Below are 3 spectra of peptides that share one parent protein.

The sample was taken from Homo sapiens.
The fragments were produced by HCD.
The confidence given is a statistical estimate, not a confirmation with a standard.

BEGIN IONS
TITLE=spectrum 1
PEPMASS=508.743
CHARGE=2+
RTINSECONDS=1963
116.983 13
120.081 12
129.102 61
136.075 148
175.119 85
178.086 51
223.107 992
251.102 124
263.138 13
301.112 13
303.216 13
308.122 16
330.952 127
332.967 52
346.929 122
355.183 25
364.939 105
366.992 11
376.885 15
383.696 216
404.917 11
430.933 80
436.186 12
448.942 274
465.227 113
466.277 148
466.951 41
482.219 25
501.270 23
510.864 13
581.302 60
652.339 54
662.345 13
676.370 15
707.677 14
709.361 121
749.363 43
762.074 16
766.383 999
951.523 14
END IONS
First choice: SYGGADYKR, 99%
Fragment assignments:
  136.075 Y immonium
  175.119 y1
  223.107 a2
  251.102 b2
  301.112 GGAD internal
  303.216 y2
  308.122 b3
  355.183 y6^2+
  383.696 y7^2+
  436.186 b5
  465.227 y8^2+
  466.277 y3
  581.302 y4
  652.339 y5
  709.361 y6
  749.363 y7-NH3
  766.383 y7

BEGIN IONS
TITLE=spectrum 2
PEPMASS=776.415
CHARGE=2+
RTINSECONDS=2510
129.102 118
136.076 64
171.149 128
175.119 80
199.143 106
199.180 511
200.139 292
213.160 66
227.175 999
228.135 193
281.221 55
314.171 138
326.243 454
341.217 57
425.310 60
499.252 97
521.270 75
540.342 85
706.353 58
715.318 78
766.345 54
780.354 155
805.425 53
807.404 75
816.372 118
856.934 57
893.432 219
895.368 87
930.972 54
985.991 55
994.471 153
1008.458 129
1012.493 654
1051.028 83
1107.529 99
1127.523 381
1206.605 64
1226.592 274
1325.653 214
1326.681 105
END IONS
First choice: ILVVDPVTSEHELT, 99%
Fragment assignments:
  171.149 VV-CO internal
  199.143 VV internal
  199.180 a2
  213.160 LV internal
  227.175 b2
  314.171 VVD internal
  326.243 b3
  425.310 b4
  499.252 y4
  540.342 b5
  715.318 y6
  816.372 y7
  994.471 y9-H2O
  1012.493 y9
  1127.523 y10
  1226.592 y11
  1325.653 y12

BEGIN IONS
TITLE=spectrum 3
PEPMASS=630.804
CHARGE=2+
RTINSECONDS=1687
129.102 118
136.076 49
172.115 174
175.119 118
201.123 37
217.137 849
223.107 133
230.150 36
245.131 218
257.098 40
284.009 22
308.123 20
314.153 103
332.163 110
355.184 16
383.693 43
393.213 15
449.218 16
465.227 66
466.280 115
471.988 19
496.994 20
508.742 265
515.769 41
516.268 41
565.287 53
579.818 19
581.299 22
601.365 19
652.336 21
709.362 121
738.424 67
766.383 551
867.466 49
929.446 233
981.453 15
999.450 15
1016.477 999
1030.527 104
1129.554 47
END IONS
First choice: MISYGGADYKR, 99%
Fragment assignments:
  136.076 Y immonium
  175.119 y1
  201.123 IS internal
  217.137 a2
  245.131 b2
  308.123 SYG internal
  314.153 b3-H2O
  332.163 b3
  355.184 y6^2+
  383.693 y7^2+
  465.227 y8^2+
  466.280 y3
  508.742 y9^2+
  565.287 y10^2+
  581.299 y4
  652.336 y5
  709.362 y6
  766.383 y7
  929.446 y8
  999.450 y9-NH3
  1016.477 y9
  1129.554 y10

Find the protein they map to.
Programmed cell death 1 ligand 1 (CD274, Q9NZQ7).

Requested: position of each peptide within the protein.
MISYGGADYKR (115-125), SYGGADYKR (117-125), ILVVDPVTSEHELT (141-154).

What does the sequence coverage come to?
Sequence coverage: 25/290 residues, 9%.